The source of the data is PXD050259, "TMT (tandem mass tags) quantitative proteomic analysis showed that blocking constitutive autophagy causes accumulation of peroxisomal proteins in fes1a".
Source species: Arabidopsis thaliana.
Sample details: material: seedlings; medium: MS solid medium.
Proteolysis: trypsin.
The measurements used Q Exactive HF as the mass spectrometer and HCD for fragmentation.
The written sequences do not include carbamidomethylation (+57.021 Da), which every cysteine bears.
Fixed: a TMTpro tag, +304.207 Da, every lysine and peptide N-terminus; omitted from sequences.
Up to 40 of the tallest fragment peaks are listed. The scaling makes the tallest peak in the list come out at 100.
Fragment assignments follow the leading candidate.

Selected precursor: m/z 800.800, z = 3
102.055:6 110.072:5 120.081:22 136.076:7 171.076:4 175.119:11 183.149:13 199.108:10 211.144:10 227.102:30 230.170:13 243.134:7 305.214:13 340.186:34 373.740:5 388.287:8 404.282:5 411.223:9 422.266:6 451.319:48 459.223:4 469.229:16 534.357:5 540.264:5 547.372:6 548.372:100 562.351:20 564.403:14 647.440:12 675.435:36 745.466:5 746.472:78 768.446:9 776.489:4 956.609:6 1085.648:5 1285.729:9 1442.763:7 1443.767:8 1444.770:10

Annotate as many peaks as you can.
451.319 y1+
548.372 y2+
647.440 y3+
776.489 y4+
1444.770 y10+
562.351 b3+
675.435 b4+
746.472 b5+
956.609 b7+
1085.648 b8+
1285.729 b10+
534.357 a3+
183.149 int. PI-CO
199.108 int. EP-CO
211.144 int. PI
227.102 int. EP
243.134 int. IE
340.186 int. PIE
411.223 int. APIE
469.229 int. EPEL
540.264 int. PIEAE
102.055 imm. E
305.214 whole tag

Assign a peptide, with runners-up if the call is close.
SGLLAPIEAEPELEVPK
Match confidence: 0.99

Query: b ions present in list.
b3, b4, b5, b7, b8 and b10.